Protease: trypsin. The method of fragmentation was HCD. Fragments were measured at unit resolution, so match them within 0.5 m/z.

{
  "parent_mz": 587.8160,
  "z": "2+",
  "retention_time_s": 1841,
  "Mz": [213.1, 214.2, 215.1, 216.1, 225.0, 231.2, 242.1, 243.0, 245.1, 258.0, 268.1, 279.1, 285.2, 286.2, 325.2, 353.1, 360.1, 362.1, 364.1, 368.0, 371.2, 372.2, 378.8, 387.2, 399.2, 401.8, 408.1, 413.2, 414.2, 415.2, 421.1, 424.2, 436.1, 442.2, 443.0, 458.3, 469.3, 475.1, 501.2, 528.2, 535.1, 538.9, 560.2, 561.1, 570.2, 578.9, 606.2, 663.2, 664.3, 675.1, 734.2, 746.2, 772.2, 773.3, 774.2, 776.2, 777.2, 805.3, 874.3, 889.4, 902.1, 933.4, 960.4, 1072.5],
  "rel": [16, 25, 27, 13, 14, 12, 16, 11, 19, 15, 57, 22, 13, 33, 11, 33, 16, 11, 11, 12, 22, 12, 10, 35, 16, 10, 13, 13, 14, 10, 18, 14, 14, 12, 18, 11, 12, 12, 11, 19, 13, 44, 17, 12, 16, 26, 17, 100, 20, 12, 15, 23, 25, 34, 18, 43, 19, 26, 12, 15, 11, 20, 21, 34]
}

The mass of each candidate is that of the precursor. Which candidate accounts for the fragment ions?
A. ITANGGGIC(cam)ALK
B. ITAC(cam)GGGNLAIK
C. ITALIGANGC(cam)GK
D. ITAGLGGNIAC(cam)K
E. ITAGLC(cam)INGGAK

C.

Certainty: 0.99
Assigned peaks:
215.1 b2
258.0 a3
268.1 b3-H2O
286.2 b3
364.1 y3
371.2 a4
399.2 b4
421.1 y4
535.1 y5
578.9 p-H2O(2+)
606.2 y6
663.2 y7
664.3 y7+i
776.2 y8
777.2 y8+i
889.4 y9
960.4 y10